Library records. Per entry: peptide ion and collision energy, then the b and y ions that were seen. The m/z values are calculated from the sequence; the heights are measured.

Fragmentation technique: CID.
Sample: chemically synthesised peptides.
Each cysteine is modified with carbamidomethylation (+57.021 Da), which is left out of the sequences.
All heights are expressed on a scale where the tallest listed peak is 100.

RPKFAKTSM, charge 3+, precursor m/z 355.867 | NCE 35
342.673 : 100 y6++
254.161 : 97 b2+
406.720 : 71 y7++
458.772 : 71 b8++
382.256 : 69 b3+
537.270 : 40 y5+
265.166 : 31 b4++
466.233 : 23 y4+
150.058 : 20 y1+
364.732 : 20 b6++
684.339 : 17 y6+
300.684 : 11 b5++
338.138 : 9 y3+
415.256 : 9 b7++
237.090 : 6 y2+
233.620 : 3 y4++

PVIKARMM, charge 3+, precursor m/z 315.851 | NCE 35
424.746 : 100 y7++
375.212 : 81 y6++
310.213 : 38 b3+
197.128 : 28 b2+
508.237 : 23 y4+
398.747 : 20 b7++
437.200 : 19 y3+
150.058 : 17 y1+
333.227 : 12 b6++
438.307 : 11 b4+
254.622 : 8 y4++
509.345 : 8 b5+
219.657 : 6 b4++
281.099 : 3 y2+
636.332 : 3 y5+
318.670 : 2 y5++

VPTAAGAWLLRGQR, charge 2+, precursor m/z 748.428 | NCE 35
698.894 : 100 y13++
1321.738 : 42 b13+
360.199 : 30 y3+
599.844 : 29 y11++
650.368 : 29 y12++
1136.657 : 26 b11+
1056.606 : 15 y9+
568.309 : 14 b7+
564.325 : 12 y10++
928.548 : 12 y7+
440.250 : 11 b5+
500.296 : 11 y8++
629.384 : 10 y5+
369.213 : 9 b4+
497.272 : 8 b6+
516.300 : 8 y4+
528.807 : 8 y9++
661.372 : 8 b13++
298.176 : 7 b3+
1127.643 : 7 y10+
867.472 : 6 b9+
980.556 : 6 b10+
999.585 : 6 y8+
1193.679 : 6 b12+
597.343 : 5 b12++
754.388 : 5 b8+
1198.680 : 5 y11+
1299.728 : 5 y12+
303.178 : 4 y2+
464.777 : 3 y7++
742.468 : 3 y6+